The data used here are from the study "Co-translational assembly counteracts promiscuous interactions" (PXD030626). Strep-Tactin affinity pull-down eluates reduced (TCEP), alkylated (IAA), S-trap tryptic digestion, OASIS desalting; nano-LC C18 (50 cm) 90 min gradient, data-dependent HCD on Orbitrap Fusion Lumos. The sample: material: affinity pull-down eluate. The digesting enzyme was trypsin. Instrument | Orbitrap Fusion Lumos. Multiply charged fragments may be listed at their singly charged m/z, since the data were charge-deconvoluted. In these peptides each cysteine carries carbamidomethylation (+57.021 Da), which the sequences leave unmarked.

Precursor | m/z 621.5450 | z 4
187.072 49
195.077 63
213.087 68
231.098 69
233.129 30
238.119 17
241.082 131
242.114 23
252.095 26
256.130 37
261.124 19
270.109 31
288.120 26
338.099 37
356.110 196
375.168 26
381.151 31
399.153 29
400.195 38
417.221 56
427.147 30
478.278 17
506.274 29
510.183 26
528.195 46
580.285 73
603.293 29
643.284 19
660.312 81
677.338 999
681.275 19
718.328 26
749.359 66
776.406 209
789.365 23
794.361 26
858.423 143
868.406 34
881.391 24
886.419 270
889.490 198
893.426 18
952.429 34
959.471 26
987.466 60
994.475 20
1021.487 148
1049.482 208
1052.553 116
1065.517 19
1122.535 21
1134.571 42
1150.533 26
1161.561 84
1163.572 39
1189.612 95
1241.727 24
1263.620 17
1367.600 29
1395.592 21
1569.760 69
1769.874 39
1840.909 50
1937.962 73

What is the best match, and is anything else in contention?
EEDATPASLHQDHYLVPYNQR
Match confidence: firm, 99%

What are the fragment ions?
int. DA	187.072
a2	231.098
int. PY-28	233.129
int. PAS-18	238.119
b2-18	241.082
int. PAS	256.130
int. PY	261.124
int. DAT-18	270.109
int. DAT	288.120
b3-18	356.110
int. PYN	375.168
int. HQD	381.151
y3-17	400.195
y3	417.221
b4-18	427.147
int. PASLH	506.274
b5-18	528.195
y4	580.285
y5-17	660.312
y5	677.338
y6	776.406
y7	889.490
y8	1052.553
y9	1189.612
y12	1569.760
y14	1769.874
y15	1840.909
y16	1937.962

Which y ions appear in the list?
y3, y4, y5, y6, y7, y8, y9, y12, y14, y15 and y16.

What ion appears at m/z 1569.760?
That's y12 at m/z 1569.760, in other words the last 12 residues (HQDHYLVPYNQR), charge 1+.